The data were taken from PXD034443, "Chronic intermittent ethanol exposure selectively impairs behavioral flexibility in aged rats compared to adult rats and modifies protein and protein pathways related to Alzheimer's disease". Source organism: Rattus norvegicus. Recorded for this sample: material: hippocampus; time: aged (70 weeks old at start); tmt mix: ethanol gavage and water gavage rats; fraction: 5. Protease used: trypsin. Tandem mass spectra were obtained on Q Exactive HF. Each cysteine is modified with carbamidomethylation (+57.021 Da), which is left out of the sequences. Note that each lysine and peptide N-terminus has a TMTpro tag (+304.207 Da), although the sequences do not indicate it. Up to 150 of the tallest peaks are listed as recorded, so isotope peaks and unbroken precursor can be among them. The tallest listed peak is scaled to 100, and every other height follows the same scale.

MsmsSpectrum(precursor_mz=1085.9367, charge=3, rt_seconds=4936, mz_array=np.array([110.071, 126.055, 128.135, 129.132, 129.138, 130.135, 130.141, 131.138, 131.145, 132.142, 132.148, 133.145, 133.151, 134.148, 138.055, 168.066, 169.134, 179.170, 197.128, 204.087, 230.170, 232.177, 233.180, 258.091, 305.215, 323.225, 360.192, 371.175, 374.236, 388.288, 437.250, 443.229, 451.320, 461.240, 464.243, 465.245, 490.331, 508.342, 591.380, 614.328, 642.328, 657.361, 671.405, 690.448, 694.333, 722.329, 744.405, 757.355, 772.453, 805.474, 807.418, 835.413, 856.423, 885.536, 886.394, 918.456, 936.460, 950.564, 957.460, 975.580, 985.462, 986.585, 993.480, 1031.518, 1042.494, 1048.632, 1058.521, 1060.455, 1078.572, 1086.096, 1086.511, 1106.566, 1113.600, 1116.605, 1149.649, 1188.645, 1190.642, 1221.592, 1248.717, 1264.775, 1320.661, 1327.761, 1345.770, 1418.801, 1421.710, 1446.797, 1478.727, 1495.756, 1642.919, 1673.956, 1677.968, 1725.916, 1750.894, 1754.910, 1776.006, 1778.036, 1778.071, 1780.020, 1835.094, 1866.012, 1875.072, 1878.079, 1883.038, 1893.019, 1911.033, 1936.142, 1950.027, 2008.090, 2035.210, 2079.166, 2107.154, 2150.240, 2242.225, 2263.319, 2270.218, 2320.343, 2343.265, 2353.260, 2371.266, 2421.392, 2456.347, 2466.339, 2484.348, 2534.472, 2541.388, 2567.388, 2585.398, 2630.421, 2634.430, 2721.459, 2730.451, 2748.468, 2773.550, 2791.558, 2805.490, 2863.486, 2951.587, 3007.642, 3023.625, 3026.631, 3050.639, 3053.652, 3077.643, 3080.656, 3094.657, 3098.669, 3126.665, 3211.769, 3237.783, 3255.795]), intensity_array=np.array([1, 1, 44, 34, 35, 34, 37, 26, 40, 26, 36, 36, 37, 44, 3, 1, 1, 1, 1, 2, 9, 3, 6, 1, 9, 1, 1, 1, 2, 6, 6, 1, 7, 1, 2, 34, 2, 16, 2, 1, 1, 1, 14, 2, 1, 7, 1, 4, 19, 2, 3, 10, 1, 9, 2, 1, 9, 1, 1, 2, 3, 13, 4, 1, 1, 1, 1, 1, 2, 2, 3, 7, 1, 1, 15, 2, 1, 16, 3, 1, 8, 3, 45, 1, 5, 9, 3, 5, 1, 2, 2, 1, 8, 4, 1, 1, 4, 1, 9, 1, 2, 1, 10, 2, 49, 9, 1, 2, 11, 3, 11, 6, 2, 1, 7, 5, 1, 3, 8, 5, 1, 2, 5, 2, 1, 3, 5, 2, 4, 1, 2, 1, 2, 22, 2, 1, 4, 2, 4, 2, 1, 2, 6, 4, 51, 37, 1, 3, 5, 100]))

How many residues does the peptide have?
It contains 21 residues.

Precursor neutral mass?
3254.788 Da [(m/z − 1.00728) × 3].

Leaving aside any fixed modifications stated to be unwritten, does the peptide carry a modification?
No, nothing to report.

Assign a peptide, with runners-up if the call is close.
CPCLTGLDVTGKPVYTLTYGK
Reliability: 99%

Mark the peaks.
451.320 y1 +K, 508.342 y2 +G, 671.405 y3 +Y, 772.453 y4 +T, 885.536 y5 +L, 986.585 y6 +T, 1149.649 y7 +Y, 1248.717 y8 +V, 1345.770 y9 +P, 1778.071 y10 +K, 1835.094 y11 +G, 1936.142 y12 +T, 2035.210 y13 +V, 2150.240 y14 +D, 2263.319 y15 +L, 2320.343 y16 +G, 2421.392 y17 +T, 2534.472 y18 +L, 2791.558 y20 +PC, 465.245 b1 +C, 722.329 b3 +PC, 835.413 b4 +L, 936.460 b5 +T, 993.480 b6 +G, 1106.566 b7 +L, 1221.592 b8 +D, 1320.661 b9 +V, 1421.710 b10 +T, 1478.727 b11 +G, 1911.033 b12 +K, 2008.090 b13 +P, 2107.154 b14 +V, 2270.218 b15 +Y, 2371.266 b16 +T, 2484.348 b17 +L, 2585.398 b18 +T, 2748.468 b19 +Y, 2805.490 b20 +G, 490.331 y2-H2O, 1327.761 y9-H2O, 2773.550 y20-H2O, 918.456 b5-H2O, 1893.019 b12-H2O, 2353.260 b16-H2O, 2466.339 b17-H2O, 2567.388 b18-H2O, 2730.451 b19-H2O, 437.250 a1, 694.333 a3, 807.418 a4, 1078.572 a7, 1883.038 a12, 2079.166 a14, 2242.225 a15, 2343.265 a16, 2456.347 a17, 3255.795 parent, 169.134 internal-PV-CO, 197.128 internal-PV, 258.091 internal-PC, 360.192 internal-PVY, 371.175 internal-PCL, 461.240 internal-PVYT, 591.380 internal-TGK, 642.328 internal-PCLTGL, 690.448 internal-VTGK, 305.215 tag ion, 128.135 tag reporter, 129.132 tag reporter, 129.138 tag reporter, 130.135 tag reporter, 130.141 tag reporter, 131.138 tag reporter, 131.145 tag reporter, 132.142 tag reporter, 132.148 tag reporter, 133.145 tag reporter, 133.151 tag reporter, 134.148 tag reporter

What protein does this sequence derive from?
Disco-interacting protein 2 homolog B (Dip2b, A0ABK0M0J6), residues 350 to 370.

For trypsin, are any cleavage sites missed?
No.

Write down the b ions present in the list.
b1, b3, b4, b5, b6, b7, b8, b9, b10, b11, b12, b13, b14, b15, b16, b17, b18, b19 and b20.